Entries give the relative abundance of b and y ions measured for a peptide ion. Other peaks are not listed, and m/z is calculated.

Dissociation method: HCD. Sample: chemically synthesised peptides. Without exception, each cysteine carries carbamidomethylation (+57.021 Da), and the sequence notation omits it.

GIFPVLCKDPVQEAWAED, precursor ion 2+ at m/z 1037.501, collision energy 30
- m/z 134.045 intensité 11 (y1)
- m/z 171.113 intensité 54 (b2)
- m/z 263.087 intensité 48 (y2)
- m/z 318.181 intensité 66 (b3)
- m/z 334.124 intensité 49 (y3)
- m/z 415.234 intensité 38 (b4)
- m/z 514.302 intensité 40 (b5)
- m/z 515.773 intensité 7 (b9++)
- m/z 520.204 intensité 59 (y4)
- m/z 591.241 intensité 10 (y5)
- m/z 613.834 intensité 8 (b11++)
- m/z 627.386 intensité 58 (b6)
- m/z 677.863 intensité 14 (b12++)
- m/z 742.384 intensité 27 (b13++)
- m/z 777.903 intensité 32 (b14++)
- m/z 787.417 intensité 21 (b7)
- m/z 870.943 intensité 19 (b15++)
- m/z 906.461 intensité 16 (b16++)
- m/z 915.512 intensité 8 (b8)
- m/z 1030.539 intensité 100 (b9)
- m/z 1044.463 intensité 16 (y9)
- m/z 1226.660 intensité 60 (b11)
- m/z 1287.585 intensité 15 (y11)
- m/z 1354.719 intensité 20 (b12)
- m/z 1447.616 intensité 22 (y12)
- m/z 1483.761 intensité 20 (b13)
- m/z 1554.798 intensité 52 (b14)
- m/z 1560.700 intensité 17 (y13)
- m/z 1756.821 intensité 10 (y15)

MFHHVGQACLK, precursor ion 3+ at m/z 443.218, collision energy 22
- m/z 147.113 intensité 2 (y1)
- m/z 277.121 intensité 2 (b4++)
- m/z 279.116 intensité 9 (b2)
- m/z 326.655 intensité 8 (b5++)
- m/z 355.166 intensité 6 (b6++)
- m/z 388.210 intensité 2 (y7++)
- m/z 416.175 intensité 3 (b3)
- m/z 419.195 intensité 5 (b7++)
- m/z 420.228 intensité 2 (y3)
- m/z 456.740 intensité 18 (y8++)
- m/z 491.265 intensité 10 (y4)
- m/z 525.269 intensité 95 (y9++)
- m/z 534.729 intensité 2 (b9++)
- m/z 553.234 intensité 10 (b4)
- m/z 598.803 intensité 100 (y10++)
- m/z 619.323 intensité 8 (y5)
- m/z 652.302 intensité 2 (b5)
- m/z 676.345 intensité 29 (y6)
- m/z 775.413 intensité 12 (y7)
- m/z 912.472 intensité 13 (y8)

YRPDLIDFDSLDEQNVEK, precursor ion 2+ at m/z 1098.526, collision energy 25
- m/z 276.155 intensité 24 (y2)
- m/z 320.172 intensité 33 (b2)
- m/z 532.251 intensité 41 (b4)
- m/z 746.368 intensité 40 (y6)
- m/z 873.446 intensité 73 (b7)
- m/z 911.418 intensité 33 (b15++)
- m/z 960.952 intensité 59 (b16++)
- m/z 1020.515 intensité 30 (b8)
- m/z 1025.474 intensité 45 (b17++)
- m/z 1061.511 intensité 74 (y9)
- m/z 1135.542 intensité 100 (b9)
- m/z 1176.538 intensité 21 (y10)
- m/z 1323.606 intensité 70 (y11)
- m/z 1438.633 intensité 20 (y12)
- m/z 1450.685 intensité 44 (b12)
- m/z 1551.717 intensité 24 (y13)
- m/z 1579.728 intensité 35 (b13)
- m/z 1664.801 intensité 32 (y14)
- m/z 1707.786 intensité 21 (b14)
- m/z 1920.897 intensité 33 (b16)

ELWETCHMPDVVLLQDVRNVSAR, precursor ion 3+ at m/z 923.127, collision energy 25
- m/z 175.119 intensité 18 (y1)
- m/z 401.238 intensité 60 (y7++)
- m/z 558.256 intensité 40 (b4)
- m/z 592.747 intensité 18 (b9++)
- m/z 659.304 intensité 21 (b5)
- m/z 734.933 intensité 42 (y13++)
- m/z 840.973 intensité 100 (y15++)
- m/z 906.493 intensité 85 (y16++)
- m/z 975.023 intensité 59 (y17++)
- m/z 1055.038 intensité 89 (y18++)
- m/z 1087.434 intensité 24 (b8)
- m/z 1105.562 intensité 94 (y19++)
- m/z 1170.083 intensité 73 (y20++)
- m/z 1299.513 intensité 25 (b10)

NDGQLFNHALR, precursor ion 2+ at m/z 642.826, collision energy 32
- m/z 175.119 intensité 16 (y1)
- m/z 230.077 intensité 40 (b2)
- m/z 287.099 intensité 14 (b3)
- m/z 288.203 intensité 12 (y2)
- m/z 305.675 intensité 1 (y5++)
- m/z 359.240 intensité 19 (y3)
- m/z 379.209 intensité 6 (y6++)
- m/z 415.157 intensité 24 (b4)
- m/z 435.751 intensité 12 (y7++)
- m/z 496.299 intensité 25 (y4)
- m/z 499.780 intensité 4 (y8++)
- m/z 528.291 intensité 40 (y9++)
- m/z 585.804 intensité 15 (y10++)
- m/z 610.342 intensité 47 (y5)
- m/z 675.310 intensité 1 (b6)
- m/z 757.410 intensité 100 (y6)
- m/z 870.494 intensité 81 (y7)
- m/z 926.411 intensité 3 (b8)
- m/z 997.449 intensité 3 (b9)
- m/z 998.553 intensité 14 (y8)
- m/z 1055.574 intensité 32 (y9)
- m/z 1110.533 intensité 3 (b10)
- m/z 1170.601 intensité 4 (y10)

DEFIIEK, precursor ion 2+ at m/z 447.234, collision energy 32
- m/z 147.113 intensité 50 (y1)
- m/z 245.077 intensité 96 (b2)
- m/z 251.665 intensité 1 (y4++)
- m/z 276.155 intensité 76 (y2)
- m/z 325.200 intensité 1 (y5++)
- m/z 389.239 intensité 100 (y3)
- m/z 392.145 intensité 20 (b3)
- m/z 502.324 intensité 57 (y4)
- m/z 505.229 intensité 3 (b4)
- m/z 649.392 intensité 91 (y5)
- m/z 778.435 intensité 3 (y6)

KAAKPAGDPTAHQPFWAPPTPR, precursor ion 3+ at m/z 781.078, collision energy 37
- m/z 175.119 intensité 19 (y1)
- m/z 200.139 intensité 18 (b2)
- m/z 271.176 intensité 8 (b3)
- m/z 272.172 intensité 8 (y2)
- m/z 399.271 intensité 15 (b4)
- m/z 567.325 intensité 38 (y5)
- m/z 637.336 intensité 9 (b13++)
- m/z 638.362 intensité 15 (y6)
- m/z 739.410 intensité 10 (b8)
- m/z 824.441 intensité 10 (y7)
- m/z 971.510 intensité 7 (y8)
- m/z 1008.547 intensité 12 (b11)
- m/z 1068.562 intensité 100 (y9)
- m/z 1145.606 intensité 7 (b12)
- m/z 1196.621 intensité 7 (y10)
- m/z 1333.680 intensité 6 (y11)

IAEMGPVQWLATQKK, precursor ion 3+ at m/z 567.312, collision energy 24
- m/z 147.113 intensité 1 (y1)
- m/z 185.128 intensité 27 (b2)
- m/z 275.208 intensité 1 (y2)
- m/z 314.171 intensité 11 (b3)
- m/z 344.721 intensité 1 (y6++)
- m/z 403.266 intensité 1 (y3)
- m/z 437.761 intensité 1 (y7++)
- m/z 445.212 intensité 2 (b4)
- m/z 501.790 intensité 1 (y8++)
- m/z 502.233 intensité 1 (b5)
- m/z 504.314 intensité 2 (y4)
- m/z 575.351 intensité 5 (y5)
- m/z 599.286 intensité 1 (b6)
- m/z 599.851 intensité 10 (y10++)
- m/z 628.362 intensité 38 (y11++)
- m/z 688.435 intensité 4 (y6)
- m/z 693.882 intensité 38 (y12++)
- m/z 698.354 intensité 1 (b7)
- m/z 758.403 intensité 100 (y13++)
- m/z 793.922 intensité 75 (y14++)
- m/z 826.413 intensité 1 (b8)
- m/z 874.515 intensité 5 (y7)
- m/z 1002.573 intensité 2 (y8)
- m/z 1012.492 intensité 1 (b9)
- m/z 1255.716 intensité 1 (y11)

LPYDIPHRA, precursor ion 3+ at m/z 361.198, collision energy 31
- m/z 192.111 intensité 1 (y3++)
- m/z 211.144 intensité 2 (b2)
- m/z 240.638 intensité 14 (y4++)
- m/z 246.156 intensité 8 (y2)
- m/z 297.180 intensité 3 (y5++)
- m/z 383.215 intensité 20 (y3)
- m/z 436.225 intensité 4 (y7++)
- m/z 480.268 intensité 100 (y4)
- m/z 484.751 intensité 2 (y8++)
- m/z 489.234 intensité 5 (b4)
- m/z 593.352 intensité 41 (y5)
- m/z 708.379 intensité 37 (y6)
- m/z 871.442 intensité 23 (y7)

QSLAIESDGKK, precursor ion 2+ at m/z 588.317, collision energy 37
- m/z 147.113 intensité 30 (y1)
- m/z 216.098 intensité 34 (b2)
- m/z 275.208 intensité 13 (y2)
- m/z 329.182 intensité 23 (b3)
- m/z 332.229 intensité 66 (y3)
- m/z 388.711 intensité 4 (y7++)
- m/z 400.219 intensité 9 (b4)
- m/z 424.230 intensité 4 (y8++)
- m/z 447.256 intensité 17 (y4)
- m/z 480.772 intensité 1 (y9++)
- m/z 513.303 intensité 1 (b5)
- m/z 515.264 intensité 5 (b10++)
- m/z 524.288 intensité 2 (y10++)
- m/z 534.288 intensité 62 (y5)
- m/z 663.331 intensité 100 (y6)
- m/z 776.415 intensité 80 (y7)
- m/z 847.452 intensité 80 (y8)
- m/z 960.536 intensité 36 (y9)
- m/z 1029.521 intensité 4 (b10)
- m/z 1047.568 intensité 16 (y10)

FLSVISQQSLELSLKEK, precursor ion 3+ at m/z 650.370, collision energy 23
- m/z 147.113 intensité 1 (y1)
- m/z 261.160 intensité 19 (b2)
- m/z 348.192 intensité 4 (b3)
- m/z 404.250 intensité 1 (y3)
- m/z 447.260 intensité 2 (b4)
- m/z 587.838 intensité 1 (y10++)
- m/z 651.867 intensité 2 (y11++)
- m/z 695.383 intensité 13 (y12++)
- m/z 717.451 intensité 1 (y6)
- m/z 751.925 intensité 24 (y13++)
- m/z 801.459 intensité 10 (y14++)
- m/z 837.477 intensité 1 (b15++)
- m/z 844.975 intensité 100 (y15++)
- m/z 846.493 intensité 1 (y7)
- m/z 901.517 intensité 5 (y16++)
- m/z 1046.609 intensité 1 (y9)
- m/z 1174.668 intensité 1 (y10)
- m/z 1389.758 intensité 1 (y12)

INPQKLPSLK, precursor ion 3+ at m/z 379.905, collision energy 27
- m/z 147.113 intensité 14 (y1)
- m/z 222.644 intensité 5 (y4++)
- m/z 228.134 intensité 20 (b2)
- m/z 260.197 intensité 9 (y2)
- m/z 347.229 intensité 7 (y3)
- m/z 407.263 intensité 3 (y7++)
- m/z 444.282 intensité 46 (y4)
- m/z 455.790 intensité 100 (y8++)
- m/z 496.300 intensité 1 (b9++)
- m/z 512.811 intensité 19 (y9++)
- m/z 557.366 intensité 15 (y5)
- m/z 581.341 intensité 3 (b5)
- m/z 685.461 intensité 26 (y6)
- m/z 813.519 intensité 11 (y7)